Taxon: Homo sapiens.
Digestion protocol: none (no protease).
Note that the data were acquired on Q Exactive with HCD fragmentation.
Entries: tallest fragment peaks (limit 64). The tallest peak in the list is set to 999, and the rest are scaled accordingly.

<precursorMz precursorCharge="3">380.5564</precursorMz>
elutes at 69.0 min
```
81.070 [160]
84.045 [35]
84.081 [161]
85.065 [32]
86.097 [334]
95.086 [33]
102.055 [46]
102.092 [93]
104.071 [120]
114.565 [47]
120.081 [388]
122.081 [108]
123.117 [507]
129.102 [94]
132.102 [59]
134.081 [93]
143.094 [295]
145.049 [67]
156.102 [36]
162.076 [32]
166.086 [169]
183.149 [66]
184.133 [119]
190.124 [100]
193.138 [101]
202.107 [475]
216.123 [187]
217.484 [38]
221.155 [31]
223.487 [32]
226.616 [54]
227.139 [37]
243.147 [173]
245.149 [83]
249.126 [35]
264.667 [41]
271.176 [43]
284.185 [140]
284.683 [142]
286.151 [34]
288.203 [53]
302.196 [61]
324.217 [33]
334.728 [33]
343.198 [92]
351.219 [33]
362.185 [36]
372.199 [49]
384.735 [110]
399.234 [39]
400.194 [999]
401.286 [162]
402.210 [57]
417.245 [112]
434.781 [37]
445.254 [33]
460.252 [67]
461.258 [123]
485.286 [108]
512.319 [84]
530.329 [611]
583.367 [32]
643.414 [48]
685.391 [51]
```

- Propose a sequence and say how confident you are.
  RENPLELRL
P(correct): 99%

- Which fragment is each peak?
  400.194  b3
530.329  y4
86.097  imm. L/I
401.286  y3
512.319  y4-H2O
132.102  y1
288.203  y2
372.199  a3
643.414  y5
102.055  imm. E
271.176  y2-NH3
399.234  ELR internal
84.045  imm. E-H2O
249.126  b4 2+
286.151  b2

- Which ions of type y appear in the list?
  y1, y2, y3, y4 and y5.